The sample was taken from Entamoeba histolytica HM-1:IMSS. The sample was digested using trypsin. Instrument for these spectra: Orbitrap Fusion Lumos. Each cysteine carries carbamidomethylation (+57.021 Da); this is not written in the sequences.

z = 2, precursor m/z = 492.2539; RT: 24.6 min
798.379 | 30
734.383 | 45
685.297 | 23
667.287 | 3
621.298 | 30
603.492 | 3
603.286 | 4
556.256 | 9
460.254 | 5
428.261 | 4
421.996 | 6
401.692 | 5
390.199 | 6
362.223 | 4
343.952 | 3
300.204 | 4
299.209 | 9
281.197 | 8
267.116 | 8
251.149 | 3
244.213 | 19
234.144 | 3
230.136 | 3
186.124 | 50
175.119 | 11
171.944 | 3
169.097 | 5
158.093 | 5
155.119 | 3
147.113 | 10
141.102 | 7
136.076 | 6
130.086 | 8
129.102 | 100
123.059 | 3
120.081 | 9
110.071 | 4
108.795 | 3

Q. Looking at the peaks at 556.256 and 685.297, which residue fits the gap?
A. The step is 129.041; glutamate (E) has residue mass 129.043 and matches it.

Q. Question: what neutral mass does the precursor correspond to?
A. By the relation M = (m/z − 1.00728) × 2, M is 982.493 Da.

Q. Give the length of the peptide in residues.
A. The peptide is 8 residues long.

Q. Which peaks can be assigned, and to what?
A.
| m/z | ion |
|---|---|
| 186.124 | b2 |
| 734.383 | y6-CH4SO |
| 621.298 | y5-CH4SO |
| 798.379 | y6 |
| 685.297 | y5 |
| 175.119 | y1 |
| 556.256 | y4 |
| 299.209 | b3 |
| 281.197 | b3-H2O |
| 136.076 | immonium Y |
| 158.093 | y1-NH3 |
| 460.254 | precursor-CH4SO 2+ |
| 169.097 | b2-NH3 |
| 667.287 | y5-H2O |

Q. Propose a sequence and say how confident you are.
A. GKIEM[+15.9949]YAR
Reliability: 0.99

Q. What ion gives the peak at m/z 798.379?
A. The peak at m/z 798.379 is assigned to y6, which represents the last 6 residues (IEMYAR), charge 1+.